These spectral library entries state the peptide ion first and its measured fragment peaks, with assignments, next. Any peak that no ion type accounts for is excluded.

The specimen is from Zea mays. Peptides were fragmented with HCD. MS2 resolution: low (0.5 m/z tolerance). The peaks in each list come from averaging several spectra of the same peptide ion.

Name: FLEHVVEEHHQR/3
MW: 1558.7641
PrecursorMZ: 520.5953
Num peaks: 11
261.18 43 b2
303.23 41 y2
428.00 53 b7^2
577.37 54 y4
578.40 13 y4 13C
608.43 8 b5-H2O
641.54 54 y10-H2O^2
706.63 60 y11^2 or y5
835.47 74 y6
934.54 100 y7
1033.62 54 y8
Estimated confidence: near certain

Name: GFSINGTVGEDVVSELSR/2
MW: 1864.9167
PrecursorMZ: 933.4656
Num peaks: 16
274.13 25 b3-H2O
292.20 22 b3
591.39 27 y5
690.49 17 y6
904.59 23 y8
1033.61 14 y9
1090.63 100 y10
1091.62 45 y10 13C
1189.70 43 y11
1190.69 26 y11 13C
1290.75 16 y12
1347.79 37 y13
1348.78 21 y13 13C
1444.79 11 y14-NH3
1461.82 39 y14
1462.82 26 y14 13C
Estimated confidence: near certain